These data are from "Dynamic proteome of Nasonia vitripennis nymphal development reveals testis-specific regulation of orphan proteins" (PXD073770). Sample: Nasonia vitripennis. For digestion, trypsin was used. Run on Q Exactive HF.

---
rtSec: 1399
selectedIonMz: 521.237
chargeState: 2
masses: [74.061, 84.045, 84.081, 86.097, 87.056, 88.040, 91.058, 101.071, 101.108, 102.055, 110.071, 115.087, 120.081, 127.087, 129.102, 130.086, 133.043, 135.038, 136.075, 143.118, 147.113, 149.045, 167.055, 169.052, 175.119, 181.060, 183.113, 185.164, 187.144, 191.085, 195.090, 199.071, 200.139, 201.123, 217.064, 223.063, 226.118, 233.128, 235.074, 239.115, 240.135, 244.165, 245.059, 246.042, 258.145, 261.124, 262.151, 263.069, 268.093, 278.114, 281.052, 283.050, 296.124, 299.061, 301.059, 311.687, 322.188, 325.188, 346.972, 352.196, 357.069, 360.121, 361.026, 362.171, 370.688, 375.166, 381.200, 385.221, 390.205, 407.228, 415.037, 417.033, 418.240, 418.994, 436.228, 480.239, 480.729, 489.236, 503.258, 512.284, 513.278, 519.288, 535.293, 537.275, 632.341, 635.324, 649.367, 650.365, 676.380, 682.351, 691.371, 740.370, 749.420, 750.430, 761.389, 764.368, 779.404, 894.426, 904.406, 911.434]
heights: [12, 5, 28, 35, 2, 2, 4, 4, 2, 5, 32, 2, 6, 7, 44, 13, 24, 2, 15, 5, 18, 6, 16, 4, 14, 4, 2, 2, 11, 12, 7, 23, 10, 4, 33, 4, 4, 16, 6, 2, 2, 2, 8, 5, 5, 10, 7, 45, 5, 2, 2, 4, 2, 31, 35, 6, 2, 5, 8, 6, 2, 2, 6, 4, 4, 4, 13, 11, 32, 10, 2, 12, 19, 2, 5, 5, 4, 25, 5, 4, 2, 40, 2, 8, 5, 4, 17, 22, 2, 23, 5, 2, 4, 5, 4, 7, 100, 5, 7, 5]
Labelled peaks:
74.061: Imm-T
88.040: Imm-D
136.075: Imm-Y
175.119: y1
199.071: b2-CH4SO
235.074: a2
240.135: TGV-H2O internal
245.059: b2-H2O
258.145: TGV internal
262.151: y2
263.069: b2
296.124: b3-CH4SO
360.121: b3
362.171: PYT internal
381.200: y7-H2O^2
390.205: y7^2
418.240: y4
489.236: p-CH4SO^2
519.288: y5
682.351: y6
761.389: y7-H2O
779.404: y7
894.426: y8
Hits: {"M[+15.9949]DPYTGVSR": "99%"}
Modifications: oxidation on M1 | Calculated mass: 1040.4597 Da | Protein's organism: Nasonia vitripennis | Neutral mass: 1040.459 Da | Order taken from the database: G6-V7